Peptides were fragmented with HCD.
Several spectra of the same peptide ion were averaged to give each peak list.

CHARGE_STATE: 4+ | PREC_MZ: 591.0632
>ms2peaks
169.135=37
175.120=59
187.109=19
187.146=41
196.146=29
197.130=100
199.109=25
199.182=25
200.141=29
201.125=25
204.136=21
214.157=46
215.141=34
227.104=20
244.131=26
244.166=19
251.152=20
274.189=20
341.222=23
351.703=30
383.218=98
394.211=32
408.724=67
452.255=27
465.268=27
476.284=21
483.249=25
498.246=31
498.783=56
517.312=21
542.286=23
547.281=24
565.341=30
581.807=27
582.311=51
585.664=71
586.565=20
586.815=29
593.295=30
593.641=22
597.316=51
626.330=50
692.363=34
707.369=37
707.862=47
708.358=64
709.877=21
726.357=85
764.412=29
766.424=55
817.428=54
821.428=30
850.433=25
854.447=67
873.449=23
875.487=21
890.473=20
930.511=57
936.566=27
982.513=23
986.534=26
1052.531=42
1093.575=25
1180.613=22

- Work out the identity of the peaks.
  175.12 = y1 +R, 383.22 = y3 +HA, 498.25 = y4 +D, 597.32 = y5 +V, 726.36 = y6 +E, 854.45 = y7 +K, 982.51 = y8 +Q, 542.29 = y9^2 +T, 1180.61 = y10 +P, 394.21 = y10^3, 626.33 = y11^2 +A, 707.86 = y12^2 +Y, 764.41 = y13^2 +L, 821.43 = y14^2 +N, 593.64 = y15^3 +H, 707.37 = y18^3 +DLL, 483.25 = y8-17^2, 581.81 = y10-18^2, 452.26 = b4-18, 565.34 = b5-18, 351.70 = b6-18^2, 817.43 = b7-17, 408.72 = b7-18^2, 930.51 = b8-17, 465.27 = b8-18^2, 1093.58 = b9-17, 214.16 = a2, 586.57 = prec-18^4, 586.82 = prec-17^4, 199.11 = internal PT, 251.15 = internal LH, 708.36 = y12^2 isotope

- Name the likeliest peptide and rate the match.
  #1 QIDLLHNLYAPTQKEVDHAR (99%)

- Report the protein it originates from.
  Citrate lyase subunit beta (citE, P0A9I1), residues 236 to 255.

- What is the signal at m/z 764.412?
  The peak at m/z 764.412 is assigned to y13^2, which represents the last 13 residues (LYAPTQKEVDHAR), charge 2+.

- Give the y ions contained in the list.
  y1, y3, y4, y5, y6, y7, y8, y9, y10, y11, y12, y13, y14, y15 and y18.